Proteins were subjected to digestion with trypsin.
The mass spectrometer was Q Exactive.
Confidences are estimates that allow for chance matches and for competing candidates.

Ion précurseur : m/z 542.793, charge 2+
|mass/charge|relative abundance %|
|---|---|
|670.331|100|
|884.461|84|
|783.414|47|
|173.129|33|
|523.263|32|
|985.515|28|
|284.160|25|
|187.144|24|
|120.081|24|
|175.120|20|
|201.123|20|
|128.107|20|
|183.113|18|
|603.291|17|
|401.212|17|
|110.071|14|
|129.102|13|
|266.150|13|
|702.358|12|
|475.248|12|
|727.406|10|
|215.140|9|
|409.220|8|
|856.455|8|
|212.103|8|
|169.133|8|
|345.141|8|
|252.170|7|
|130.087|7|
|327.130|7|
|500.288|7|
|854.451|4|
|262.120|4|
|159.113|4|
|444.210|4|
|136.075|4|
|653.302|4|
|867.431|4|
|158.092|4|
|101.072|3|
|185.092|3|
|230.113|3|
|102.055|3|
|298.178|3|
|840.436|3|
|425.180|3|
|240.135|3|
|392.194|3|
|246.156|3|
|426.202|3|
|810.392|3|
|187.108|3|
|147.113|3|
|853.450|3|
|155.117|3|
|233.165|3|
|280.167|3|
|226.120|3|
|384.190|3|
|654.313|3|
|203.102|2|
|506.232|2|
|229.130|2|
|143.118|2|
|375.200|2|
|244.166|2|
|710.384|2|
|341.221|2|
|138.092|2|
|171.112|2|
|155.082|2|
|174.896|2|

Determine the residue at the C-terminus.
Arginine (R)

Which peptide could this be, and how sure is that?
VTTLFNYAR [99%]

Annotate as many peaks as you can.
Imm-F at 120.081 | Imm-Y at 136.075 | y1-NH3 at 158.092 | a2 at 173.129 | y1 at 175.120 | b2-H2O at 183.113 | int TT-H2O at 185.092 | int TL-CO at 187.144 | b2 at 201.123 | int TT at 203.102 | int TL at 215.140 | y2-NH3 at 229.130 | y2 at 246.156 | int FN at 262.120 | b3-H2O at 284.160 | int LFN at 375.200 | y3-NH3 at 392.194 | y3 at 409.220 | int FNY at 425.180 | y4-NH3 at 506.232 | y4 at 523.263 | y5-NH3 at 653.302 | y5 at 670.331 | y6 at 783.414 | y7-NH3 at 867.431 | y7 at 884.461 | y8 at 985.515

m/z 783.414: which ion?
You are looking at y6 at m/z 783.414, which corresponds to the last 6 residues (LFNYAR), charge 1+.